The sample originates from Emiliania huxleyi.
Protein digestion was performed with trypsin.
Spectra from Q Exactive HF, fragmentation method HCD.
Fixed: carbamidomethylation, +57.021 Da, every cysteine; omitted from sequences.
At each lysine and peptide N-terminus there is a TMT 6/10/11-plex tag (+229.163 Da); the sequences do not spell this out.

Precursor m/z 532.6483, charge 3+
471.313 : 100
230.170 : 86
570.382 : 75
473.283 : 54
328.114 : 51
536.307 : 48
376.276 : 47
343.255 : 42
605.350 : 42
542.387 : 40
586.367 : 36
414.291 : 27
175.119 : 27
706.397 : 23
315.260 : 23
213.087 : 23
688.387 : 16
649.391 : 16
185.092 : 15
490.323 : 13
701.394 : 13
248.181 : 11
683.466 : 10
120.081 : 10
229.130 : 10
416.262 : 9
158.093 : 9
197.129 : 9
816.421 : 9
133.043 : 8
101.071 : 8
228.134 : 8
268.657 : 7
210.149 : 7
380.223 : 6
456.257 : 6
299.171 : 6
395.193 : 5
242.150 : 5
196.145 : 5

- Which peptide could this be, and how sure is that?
  LFDTLQLCK
Reliability: confident

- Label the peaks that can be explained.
  230.170: intact tag, 536.307: y2, 376.276: y1, 343.255: b1, 605.350: b3, 706.397: b4, 315.260: a1, 688.387: b4-H2O, 649.391: y3, 490.323: b2, 120.081: imm. F, 133.043: imm. C(cam), 101.071: imm. Q, 268.657: y2++

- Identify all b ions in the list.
  b1, b2, b3 and b4.